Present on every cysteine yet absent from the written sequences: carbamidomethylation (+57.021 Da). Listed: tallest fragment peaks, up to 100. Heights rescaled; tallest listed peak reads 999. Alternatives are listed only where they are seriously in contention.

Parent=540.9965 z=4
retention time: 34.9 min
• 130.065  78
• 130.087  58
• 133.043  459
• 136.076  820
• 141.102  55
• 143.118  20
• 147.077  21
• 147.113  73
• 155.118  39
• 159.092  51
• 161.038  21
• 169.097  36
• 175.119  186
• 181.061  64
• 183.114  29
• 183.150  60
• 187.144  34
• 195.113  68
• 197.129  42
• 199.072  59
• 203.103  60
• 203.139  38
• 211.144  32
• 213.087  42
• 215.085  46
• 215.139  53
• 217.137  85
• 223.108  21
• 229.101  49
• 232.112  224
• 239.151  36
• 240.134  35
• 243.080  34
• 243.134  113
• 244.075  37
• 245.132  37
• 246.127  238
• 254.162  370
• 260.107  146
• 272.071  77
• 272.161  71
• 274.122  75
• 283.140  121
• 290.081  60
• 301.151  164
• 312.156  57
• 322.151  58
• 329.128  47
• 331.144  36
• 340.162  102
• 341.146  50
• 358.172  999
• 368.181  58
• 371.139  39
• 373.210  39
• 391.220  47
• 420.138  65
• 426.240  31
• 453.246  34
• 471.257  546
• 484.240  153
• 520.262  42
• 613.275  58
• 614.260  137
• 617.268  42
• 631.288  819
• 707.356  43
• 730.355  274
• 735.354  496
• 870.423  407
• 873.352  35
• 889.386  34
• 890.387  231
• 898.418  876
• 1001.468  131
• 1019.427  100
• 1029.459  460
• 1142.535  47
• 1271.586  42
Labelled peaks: 130.09 (y1-NH3), 133.04 (immonium C(cam)), 136.08 (immonium Y), 147.11 (y1), 215.14 (int LE-CO), 217.14 (int ML-CO), 232.11 (int CV-CO), 243.13 (int LE), 245.13 (int ML), 246.13 (int CL-CO), 254.16 (b2), 260.11 (int CV), 272.07 (int EC-H2O), 274.12 (int CL), 283.14 (y3-H2O), 290.08 (int EC), 301.15 (y3), 331.14 (int CLG), 340.16 (y4-H2O), 341.15 (y4-NH3), 358.17 (y4), 368.18 (b7^2+), 373.21 (b3-H2O), 391.22 (b3), 420.14 (int CVC), 471.26 (y5), 520.26 (b4), 614.26 (y6-NH3), 631.29 (y6), 707.36 (a7), 730.36 (y7), 735.35 (b7), 870.42 (a8), 873.35 (y8-NH3), 890.39 (y8), 898.42 (b8), 1001.47 (a9), 1019.43 (y9), 1029.46 (b9), 1142.54 (b10), 1271.59 (b11)
Assignment: RPHETGGYMLECVCLGN(-nh3)GK, probability 65%
Neutral mass: 2159.957 Da

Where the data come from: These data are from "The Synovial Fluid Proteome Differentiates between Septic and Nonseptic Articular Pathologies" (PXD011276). The analysed material came from Equus caballus. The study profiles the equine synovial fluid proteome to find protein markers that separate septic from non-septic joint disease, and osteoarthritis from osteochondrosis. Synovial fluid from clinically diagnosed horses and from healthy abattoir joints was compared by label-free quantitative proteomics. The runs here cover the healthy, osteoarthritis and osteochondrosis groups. Experimental condition: material: synovial fluid; health: osteoarthritis; extract: ProteoMiner low-abundance protein enrichment, on-bead tryptic digest. The sample was digested using trypsin. The mass spectrometer used for acquisition was Q Exactive.